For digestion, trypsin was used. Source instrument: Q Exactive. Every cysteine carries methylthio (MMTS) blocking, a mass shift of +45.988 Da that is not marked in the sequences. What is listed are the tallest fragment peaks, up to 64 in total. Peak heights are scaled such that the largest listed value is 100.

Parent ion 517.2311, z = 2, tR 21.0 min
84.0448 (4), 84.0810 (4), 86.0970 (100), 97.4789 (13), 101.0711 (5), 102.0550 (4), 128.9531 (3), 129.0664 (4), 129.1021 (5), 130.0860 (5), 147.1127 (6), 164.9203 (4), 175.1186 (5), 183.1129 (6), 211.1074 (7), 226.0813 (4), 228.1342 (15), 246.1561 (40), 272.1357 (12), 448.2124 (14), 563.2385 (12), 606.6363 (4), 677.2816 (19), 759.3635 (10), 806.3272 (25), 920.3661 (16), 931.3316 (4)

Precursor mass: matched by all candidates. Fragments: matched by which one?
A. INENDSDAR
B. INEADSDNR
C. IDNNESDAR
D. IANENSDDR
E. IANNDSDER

It's A: INENDSDAR. Matched fragment ions of the b and y series: 8 for A, 5 for B, 4 for C, 2 for D and 2 for E.

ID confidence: 0.99
Interpreted peaks: 175.1186 (y1) | 246.1561 (y2) | 448.2124 (y4) | 563.2385 (y5) | 677.2816 (y6) | 806.3272 (y7) | 920.3661 (y8) | 228.1342 (b2) | 211.1074 (b2-NH3) | 84.0448 (immonium E-H2O) | 86.0970 (immonium L/I) | 102.0550 (immonium E)